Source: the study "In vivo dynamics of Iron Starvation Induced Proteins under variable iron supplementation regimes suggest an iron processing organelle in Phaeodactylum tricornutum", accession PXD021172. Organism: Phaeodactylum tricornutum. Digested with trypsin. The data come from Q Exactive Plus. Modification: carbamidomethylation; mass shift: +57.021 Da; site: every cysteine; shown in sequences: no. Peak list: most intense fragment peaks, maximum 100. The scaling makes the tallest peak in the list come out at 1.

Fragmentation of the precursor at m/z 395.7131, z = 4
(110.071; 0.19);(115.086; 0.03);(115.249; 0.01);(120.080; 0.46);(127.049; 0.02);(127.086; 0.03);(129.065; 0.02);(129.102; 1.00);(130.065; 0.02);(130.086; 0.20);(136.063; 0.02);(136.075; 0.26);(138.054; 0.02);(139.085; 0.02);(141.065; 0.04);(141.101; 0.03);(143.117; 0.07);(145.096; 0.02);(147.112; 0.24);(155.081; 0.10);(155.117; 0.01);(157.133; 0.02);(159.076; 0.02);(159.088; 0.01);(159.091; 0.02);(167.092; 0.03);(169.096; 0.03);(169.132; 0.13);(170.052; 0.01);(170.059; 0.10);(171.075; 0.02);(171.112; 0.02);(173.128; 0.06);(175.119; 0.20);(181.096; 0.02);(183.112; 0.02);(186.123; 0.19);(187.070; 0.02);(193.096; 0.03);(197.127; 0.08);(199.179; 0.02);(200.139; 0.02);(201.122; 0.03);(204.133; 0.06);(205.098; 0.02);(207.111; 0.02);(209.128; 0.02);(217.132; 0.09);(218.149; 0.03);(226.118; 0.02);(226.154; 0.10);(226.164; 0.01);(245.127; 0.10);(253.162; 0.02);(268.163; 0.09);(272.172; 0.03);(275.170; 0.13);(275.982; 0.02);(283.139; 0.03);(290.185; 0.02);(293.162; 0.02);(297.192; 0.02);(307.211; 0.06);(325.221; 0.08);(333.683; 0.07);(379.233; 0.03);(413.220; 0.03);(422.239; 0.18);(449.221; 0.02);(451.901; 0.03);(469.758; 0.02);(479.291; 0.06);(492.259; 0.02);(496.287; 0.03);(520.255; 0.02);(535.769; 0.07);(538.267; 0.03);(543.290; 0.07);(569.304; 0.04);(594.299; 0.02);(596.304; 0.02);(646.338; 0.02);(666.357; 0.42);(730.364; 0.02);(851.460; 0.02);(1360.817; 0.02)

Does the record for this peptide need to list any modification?
Yes. On the peptide: oxidation on M5.

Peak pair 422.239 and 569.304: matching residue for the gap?
Gap: 147.065 | Match: phenylalanine (F) | Residue mass: 147.068

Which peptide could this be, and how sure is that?
KPVAM[+15.9949]ADGKPFFGAK - 0.99

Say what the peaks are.
imm(F) 120.080 | y1-H2O 129.102 | y1-NH3 130.086 | y1 147.112 | y2-H2O 200.139 | y2-NH3 201.122 | b2-NH3 209.128 | y2 218.149 | b2 226.154 | PVA internal 268.163 | y3 275.170 | b3-H2O 307.211 | b3 325.221 | y6²⁺ 333.683 | b4-NH3 379.233 | y4 422.239 | b9-NH3²⁺ 449.221 | PFFGA internal 520.255 | b5 543.290 | y5 569.304 | y6 666.357

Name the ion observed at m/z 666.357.
Peak m/z 666.357 -> y6: the last 6 residues (PFFGAK), charge 1+.

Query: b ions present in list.
b2, b3 and b5.